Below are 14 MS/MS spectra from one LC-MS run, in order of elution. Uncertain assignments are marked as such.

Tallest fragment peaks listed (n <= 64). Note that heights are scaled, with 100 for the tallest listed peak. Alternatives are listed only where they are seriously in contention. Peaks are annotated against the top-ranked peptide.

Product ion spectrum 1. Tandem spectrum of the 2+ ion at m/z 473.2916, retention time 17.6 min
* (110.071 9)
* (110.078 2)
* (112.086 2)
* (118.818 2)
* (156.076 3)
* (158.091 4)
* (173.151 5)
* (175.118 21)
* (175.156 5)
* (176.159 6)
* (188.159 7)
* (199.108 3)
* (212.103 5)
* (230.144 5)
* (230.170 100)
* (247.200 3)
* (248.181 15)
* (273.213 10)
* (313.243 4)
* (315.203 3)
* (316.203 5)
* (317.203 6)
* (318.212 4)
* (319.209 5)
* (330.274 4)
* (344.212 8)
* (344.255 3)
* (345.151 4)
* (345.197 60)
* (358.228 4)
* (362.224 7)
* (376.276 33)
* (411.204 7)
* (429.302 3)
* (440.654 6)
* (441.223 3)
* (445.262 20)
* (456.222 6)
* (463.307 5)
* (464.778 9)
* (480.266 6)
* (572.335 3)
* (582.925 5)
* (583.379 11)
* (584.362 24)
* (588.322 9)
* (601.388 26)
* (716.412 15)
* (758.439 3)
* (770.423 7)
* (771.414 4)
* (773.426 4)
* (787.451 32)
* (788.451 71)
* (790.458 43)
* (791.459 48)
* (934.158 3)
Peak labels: no assignments
Top hit: unidentified

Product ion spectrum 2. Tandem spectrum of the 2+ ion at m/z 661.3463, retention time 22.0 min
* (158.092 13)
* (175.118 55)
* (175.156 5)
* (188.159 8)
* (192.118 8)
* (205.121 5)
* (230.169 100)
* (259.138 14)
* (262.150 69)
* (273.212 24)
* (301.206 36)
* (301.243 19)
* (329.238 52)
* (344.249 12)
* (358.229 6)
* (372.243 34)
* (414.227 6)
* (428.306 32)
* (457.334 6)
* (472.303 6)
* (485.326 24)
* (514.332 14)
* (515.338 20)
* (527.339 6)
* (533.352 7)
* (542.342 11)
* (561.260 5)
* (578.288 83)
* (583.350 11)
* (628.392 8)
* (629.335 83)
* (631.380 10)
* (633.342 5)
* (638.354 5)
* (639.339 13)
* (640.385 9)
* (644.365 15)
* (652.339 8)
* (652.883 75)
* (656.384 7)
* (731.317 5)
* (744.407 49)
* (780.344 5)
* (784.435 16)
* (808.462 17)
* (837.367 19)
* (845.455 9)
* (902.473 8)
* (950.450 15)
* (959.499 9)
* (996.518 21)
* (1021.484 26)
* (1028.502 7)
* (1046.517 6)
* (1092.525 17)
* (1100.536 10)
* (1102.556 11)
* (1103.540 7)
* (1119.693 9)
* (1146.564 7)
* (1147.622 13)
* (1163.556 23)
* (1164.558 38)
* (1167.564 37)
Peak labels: no assignments
Top hit: not identified

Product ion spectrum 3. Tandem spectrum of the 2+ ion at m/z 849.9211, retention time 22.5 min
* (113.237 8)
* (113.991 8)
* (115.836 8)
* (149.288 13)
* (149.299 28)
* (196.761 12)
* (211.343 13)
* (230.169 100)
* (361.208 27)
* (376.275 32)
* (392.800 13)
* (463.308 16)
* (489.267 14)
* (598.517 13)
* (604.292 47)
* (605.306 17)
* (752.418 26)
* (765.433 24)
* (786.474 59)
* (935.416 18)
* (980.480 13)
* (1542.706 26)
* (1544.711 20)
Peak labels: 230.169 intact tag | 361.208 b1 | 376.275 y1 | 463.308 y2 | 489.267 b2 | 604.292 b3 | 765.433 y5
Top hit: (tmt)-MQDGSADSSQSK(tmt) [95%]
Elemental formula: C62[13C]8H117N17[15N]2O27S
Error: -1.2 ppm
Order not fixed by the main ion series: G4-D7, S8-Q10

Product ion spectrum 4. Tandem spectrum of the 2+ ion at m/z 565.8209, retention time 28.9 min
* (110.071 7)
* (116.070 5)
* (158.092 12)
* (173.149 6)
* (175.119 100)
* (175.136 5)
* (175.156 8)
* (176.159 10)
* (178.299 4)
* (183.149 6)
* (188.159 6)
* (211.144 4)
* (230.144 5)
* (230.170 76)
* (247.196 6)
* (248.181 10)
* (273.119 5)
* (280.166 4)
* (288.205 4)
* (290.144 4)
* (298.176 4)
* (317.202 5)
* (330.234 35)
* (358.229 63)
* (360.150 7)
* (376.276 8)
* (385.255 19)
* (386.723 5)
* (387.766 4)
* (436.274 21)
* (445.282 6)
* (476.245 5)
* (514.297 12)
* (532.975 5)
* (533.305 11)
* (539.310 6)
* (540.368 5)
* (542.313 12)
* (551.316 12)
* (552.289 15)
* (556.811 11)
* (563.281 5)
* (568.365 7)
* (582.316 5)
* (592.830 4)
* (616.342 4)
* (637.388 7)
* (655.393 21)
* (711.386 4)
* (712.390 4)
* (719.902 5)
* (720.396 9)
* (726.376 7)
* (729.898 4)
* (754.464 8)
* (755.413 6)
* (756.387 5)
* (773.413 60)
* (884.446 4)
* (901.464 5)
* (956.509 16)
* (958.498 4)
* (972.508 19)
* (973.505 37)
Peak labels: 158.092 y1-NH3 | 175.119 y1 | 183.149 int PL-CO | 211.144 int PL | 230.170 intact tag | 273.119 y2-NH3 | 280.166 int PLS-H2O | 290.144 y2 | 298.176 int PLS | 330.234 a1 | 358.229 b1 | 360.150 y3-NH3 | 476.245 y4 | 540.368 a3 | 556.811 p-H2O++ | 563.281 y5 | 568.365 b3 | 637.388 b4-H2O | 655.393 b4 | 754.464 b5 | 755.413 y7-H2O | 756.387 y7-NH3 | 773.413 y7 | 956.509 b7
Top hit: (tmt)-QPLSVSDR [80%]; something unlisted [20%]

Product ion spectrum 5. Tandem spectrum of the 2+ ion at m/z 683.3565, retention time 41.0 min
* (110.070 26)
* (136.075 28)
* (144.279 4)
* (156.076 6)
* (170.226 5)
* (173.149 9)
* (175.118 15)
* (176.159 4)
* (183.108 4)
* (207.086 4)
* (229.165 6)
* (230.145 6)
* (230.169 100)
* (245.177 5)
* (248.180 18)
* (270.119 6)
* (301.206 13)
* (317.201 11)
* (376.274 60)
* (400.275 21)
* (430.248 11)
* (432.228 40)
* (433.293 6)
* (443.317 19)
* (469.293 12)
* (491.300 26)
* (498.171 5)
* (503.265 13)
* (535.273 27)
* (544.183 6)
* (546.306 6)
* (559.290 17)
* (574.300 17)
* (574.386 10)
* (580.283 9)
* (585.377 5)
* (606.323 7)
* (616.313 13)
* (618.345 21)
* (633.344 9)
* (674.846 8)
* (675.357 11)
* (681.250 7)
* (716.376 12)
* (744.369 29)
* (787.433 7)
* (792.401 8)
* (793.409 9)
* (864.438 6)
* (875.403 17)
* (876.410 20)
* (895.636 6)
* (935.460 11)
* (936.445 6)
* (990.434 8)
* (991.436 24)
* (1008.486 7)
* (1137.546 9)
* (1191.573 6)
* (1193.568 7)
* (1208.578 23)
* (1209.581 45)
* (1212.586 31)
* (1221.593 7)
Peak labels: 230.169 intact tag | 317.201 b1 | 376.274 y1 | 432.228 b2 | 491.300 y2 | 503.265 b3 | 546.306 a4 | 574.300 b4 | 606.323 y3 | 674.846 p-NH3++ | 792.401 y4 | 875.403 b6 | 990.434 b7
Top hit: (tmt)-SDAAWDDK(tmt) [95%]
Elemental formula: C54[13C]8H94N12[15N]2O20
Error: +0.5 ppm
Order not fixed by the main ion series: none

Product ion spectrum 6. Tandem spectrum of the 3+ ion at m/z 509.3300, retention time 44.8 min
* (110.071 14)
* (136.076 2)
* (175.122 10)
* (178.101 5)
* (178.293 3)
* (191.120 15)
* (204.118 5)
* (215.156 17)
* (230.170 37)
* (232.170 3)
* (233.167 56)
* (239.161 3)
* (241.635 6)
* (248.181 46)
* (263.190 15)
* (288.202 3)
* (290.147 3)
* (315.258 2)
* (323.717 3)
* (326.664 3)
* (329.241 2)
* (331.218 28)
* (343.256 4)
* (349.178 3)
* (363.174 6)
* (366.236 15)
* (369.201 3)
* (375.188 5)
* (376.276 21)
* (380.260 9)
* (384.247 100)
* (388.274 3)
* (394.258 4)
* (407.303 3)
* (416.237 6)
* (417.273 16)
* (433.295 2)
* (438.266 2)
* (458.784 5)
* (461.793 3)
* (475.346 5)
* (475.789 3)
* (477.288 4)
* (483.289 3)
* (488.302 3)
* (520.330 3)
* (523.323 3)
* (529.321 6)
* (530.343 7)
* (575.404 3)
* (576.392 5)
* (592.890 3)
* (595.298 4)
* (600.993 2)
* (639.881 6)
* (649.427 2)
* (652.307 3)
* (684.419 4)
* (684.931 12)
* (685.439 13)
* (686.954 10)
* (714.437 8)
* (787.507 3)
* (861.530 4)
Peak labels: no assignments
Top hit: no reliable match

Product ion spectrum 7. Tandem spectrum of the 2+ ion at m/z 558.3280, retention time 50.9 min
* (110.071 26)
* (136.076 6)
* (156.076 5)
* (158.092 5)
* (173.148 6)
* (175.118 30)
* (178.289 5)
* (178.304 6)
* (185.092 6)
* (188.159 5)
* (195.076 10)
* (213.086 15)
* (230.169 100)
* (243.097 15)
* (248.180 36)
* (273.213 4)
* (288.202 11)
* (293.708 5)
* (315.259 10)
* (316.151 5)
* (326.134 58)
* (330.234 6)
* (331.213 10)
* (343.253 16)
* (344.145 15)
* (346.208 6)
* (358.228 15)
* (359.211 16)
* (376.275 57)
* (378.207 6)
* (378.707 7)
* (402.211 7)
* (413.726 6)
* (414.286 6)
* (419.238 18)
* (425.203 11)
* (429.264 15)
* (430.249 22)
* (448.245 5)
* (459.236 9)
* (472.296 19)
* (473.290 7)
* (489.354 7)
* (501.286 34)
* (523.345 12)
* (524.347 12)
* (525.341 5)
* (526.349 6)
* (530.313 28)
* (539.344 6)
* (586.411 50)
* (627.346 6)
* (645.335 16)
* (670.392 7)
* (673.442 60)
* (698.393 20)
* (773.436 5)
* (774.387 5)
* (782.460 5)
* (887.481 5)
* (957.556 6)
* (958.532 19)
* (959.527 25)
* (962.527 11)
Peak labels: 230.169 intact tag | 243.097 b2 | 316.151 a3 | 326.134 b3-H2O | 344.145 b3 | 376.275 y1 | 425.203 b4-H2O | 489.354 y2 | 586.411 y3 | 673.442 y4
Top hit: (ac)-AETVSPLK(tmt) [90%]
Elemental formula: C47[13C]4H87N10[15N]O16
Error: -2.0 ppm
Order not fixed by the main ion series: A1-E2

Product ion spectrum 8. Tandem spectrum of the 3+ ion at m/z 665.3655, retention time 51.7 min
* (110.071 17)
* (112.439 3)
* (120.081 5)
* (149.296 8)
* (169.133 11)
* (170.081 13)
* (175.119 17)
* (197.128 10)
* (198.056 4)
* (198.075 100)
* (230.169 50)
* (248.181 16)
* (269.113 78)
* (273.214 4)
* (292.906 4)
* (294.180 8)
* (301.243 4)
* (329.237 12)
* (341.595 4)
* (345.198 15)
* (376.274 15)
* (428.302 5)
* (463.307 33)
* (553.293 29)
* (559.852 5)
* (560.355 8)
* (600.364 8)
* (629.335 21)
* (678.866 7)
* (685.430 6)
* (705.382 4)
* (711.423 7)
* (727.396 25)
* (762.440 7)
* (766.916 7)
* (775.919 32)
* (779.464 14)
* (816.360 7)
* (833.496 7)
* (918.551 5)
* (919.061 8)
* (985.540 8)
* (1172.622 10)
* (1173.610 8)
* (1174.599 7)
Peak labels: no assignments
Top hit: not identified

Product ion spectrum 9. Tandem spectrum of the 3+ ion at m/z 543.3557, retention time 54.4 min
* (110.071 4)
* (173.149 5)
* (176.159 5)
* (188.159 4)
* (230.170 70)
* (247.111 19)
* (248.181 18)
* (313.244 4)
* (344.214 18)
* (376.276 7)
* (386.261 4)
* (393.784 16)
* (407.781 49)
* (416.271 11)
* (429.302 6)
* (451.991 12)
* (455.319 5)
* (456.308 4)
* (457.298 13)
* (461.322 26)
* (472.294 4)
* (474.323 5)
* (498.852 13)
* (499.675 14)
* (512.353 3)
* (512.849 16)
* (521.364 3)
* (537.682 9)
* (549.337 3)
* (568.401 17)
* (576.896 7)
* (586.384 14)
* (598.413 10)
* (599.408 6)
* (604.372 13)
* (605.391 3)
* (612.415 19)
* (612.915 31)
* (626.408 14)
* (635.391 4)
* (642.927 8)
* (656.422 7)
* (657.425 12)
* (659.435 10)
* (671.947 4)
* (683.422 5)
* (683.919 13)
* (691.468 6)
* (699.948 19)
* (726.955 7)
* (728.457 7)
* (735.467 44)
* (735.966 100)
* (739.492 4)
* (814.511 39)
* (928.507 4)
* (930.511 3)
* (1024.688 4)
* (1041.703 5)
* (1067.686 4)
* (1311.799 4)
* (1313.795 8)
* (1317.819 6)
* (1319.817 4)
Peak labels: no assignments
Top hit: not identified

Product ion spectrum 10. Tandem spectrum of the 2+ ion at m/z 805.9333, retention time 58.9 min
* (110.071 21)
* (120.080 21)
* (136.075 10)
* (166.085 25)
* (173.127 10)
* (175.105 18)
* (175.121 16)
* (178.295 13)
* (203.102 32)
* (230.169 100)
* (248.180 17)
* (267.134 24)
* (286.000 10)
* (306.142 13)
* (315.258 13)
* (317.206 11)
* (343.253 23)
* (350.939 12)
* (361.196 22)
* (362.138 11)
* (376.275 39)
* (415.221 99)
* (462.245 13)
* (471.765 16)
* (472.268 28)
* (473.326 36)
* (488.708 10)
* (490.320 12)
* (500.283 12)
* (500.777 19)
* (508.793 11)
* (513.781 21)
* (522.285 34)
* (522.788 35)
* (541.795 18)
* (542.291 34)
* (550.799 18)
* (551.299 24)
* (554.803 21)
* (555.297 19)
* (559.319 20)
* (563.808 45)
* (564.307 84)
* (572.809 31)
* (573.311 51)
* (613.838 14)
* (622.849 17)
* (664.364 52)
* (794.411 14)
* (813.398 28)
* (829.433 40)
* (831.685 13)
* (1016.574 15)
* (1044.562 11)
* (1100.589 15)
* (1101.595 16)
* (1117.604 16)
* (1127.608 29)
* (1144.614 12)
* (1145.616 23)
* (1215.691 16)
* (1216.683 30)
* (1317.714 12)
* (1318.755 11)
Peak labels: no assignments
Top hit: unidentified

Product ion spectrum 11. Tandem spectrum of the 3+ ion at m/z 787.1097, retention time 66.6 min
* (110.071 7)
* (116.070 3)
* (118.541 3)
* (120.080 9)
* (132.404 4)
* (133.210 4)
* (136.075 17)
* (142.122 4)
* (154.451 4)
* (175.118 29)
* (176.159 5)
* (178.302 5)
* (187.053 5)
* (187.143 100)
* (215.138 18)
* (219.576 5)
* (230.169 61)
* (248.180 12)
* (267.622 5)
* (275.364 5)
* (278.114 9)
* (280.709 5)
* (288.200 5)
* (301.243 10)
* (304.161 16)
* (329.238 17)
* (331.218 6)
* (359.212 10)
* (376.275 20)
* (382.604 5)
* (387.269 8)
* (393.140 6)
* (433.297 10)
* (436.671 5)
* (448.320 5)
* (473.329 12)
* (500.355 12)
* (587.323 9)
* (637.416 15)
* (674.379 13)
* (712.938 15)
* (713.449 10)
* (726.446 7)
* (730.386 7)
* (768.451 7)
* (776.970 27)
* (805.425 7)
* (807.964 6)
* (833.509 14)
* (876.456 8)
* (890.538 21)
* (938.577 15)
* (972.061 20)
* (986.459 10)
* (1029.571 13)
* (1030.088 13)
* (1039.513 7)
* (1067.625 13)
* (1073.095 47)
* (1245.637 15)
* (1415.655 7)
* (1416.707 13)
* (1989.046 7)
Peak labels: no assignments
Top hit: no reliable match

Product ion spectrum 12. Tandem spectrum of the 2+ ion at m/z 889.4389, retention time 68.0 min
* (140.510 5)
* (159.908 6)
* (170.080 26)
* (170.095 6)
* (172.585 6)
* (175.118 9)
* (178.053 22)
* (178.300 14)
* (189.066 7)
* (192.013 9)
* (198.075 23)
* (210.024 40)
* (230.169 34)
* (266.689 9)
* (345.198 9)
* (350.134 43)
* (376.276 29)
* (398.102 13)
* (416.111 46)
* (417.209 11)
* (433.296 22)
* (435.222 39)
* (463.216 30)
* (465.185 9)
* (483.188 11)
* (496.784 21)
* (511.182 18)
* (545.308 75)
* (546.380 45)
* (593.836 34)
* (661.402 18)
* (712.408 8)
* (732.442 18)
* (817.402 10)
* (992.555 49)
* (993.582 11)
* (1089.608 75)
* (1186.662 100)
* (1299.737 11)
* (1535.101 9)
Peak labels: no assignments
Top hit: not identified

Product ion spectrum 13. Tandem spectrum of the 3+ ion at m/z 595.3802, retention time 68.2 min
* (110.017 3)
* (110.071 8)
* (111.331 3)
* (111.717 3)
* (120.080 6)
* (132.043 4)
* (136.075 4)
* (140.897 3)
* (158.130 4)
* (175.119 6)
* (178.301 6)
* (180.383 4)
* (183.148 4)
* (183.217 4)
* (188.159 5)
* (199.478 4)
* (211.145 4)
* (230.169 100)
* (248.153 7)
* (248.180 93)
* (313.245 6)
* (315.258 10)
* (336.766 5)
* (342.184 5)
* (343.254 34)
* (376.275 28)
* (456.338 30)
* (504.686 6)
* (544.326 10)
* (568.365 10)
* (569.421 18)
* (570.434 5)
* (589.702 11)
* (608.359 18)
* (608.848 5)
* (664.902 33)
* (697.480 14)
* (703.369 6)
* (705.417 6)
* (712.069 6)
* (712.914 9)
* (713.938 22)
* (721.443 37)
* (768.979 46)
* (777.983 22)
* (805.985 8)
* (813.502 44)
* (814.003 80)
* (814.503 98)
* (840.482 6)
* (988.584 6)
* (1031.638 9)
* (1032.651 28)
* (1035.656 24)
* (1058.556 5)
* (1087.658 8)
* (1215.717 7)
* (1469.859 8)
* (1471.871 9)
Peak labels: no assignments
Top hit: unassigned

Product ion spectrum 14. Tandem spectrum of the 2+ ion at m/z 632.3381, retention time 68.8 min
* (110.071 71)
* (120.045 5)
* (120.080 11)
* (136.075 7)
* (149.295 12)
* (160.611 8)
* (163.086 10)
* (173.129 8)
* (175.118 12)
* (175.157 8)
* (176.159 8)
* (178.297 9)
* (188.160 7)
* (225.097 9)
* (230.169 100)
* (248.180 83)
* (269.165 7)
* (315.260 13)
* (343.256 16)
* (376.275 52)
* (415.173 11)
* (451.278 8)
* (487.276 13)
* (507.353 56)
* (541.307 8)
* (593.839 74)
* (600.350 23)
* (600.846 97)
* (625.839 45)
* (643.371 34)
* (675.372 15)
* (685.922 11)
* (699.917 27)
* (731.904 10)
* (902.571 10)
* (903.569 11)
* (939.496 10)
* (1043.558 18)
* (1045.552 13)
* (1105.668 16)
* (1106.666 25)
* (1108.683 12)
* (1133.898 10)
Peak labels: no assignments
Top hit: unknown

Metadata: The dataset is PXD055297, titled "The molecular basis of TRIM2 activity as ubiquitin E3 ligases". Organisms in this study: Homo sapiens and Mus musculus. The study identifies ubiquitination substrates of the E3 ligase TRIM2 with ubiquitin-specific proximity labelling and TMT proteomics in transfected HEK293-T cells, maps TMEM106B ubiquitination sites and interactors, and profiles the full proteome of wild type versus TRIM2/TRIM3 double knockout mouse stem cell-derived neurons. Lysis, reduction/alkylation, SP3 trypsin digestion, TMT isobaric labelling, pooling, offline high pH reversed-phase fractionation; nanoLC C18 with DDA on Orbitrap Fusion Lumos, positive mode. Conditions of this sample: method: TMT isobaric labelling, high pH reversed-phase fractionation, nanoLC-MS/MS DDA; fraction: fraction 7. Digest: trypsin. Peptides were fragmented with HCD.